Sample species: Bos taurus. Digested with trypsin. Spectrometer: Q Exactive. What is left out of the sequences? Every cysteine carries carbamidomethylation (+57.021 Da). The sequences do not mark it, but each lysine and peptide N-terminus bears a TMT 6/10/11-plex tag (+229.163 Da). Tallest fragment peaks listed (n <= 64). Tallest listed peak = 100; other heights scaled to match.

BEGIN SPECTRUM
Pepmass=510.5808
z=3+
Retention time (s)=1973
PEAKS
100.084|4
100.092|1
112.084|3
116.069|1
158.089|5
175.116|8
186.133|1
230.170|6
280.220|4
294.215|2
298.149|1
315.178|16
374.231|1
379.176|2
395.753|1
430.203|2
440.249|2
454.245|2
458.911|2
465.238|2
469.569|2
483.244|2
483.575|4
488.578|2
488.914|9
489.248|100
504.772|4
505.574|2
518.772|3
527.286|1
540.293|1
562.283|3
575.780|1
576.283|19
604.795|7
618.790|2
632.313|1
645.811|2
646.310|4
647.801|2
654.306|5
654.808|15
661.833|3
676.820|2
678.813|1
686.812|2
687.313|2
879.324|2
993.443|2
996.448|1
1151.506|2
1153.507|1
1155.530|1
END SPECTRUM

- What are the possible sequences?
  KCCEDGM[+15.9949]R
ID confidence: confident

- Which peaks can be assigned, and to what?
  175.116 y1, 379.176 y3, 294.215 b1^2, 374.231 b2^2, 454.245 b3^2, 518.772 b4^2, 576.283 b5^2, 604.795 b6^2, 158.089 y1-NH3, 315.178 y3-CH4SO, 430.203 y4-CH4SO, 489.248 parent-CH4SO^3, 230.170 whole tag

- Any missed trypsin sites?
  Yes, 1: after K1.

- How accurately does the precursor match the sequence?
  The expected m/z is 510.5807, making the error +0.2 ppm.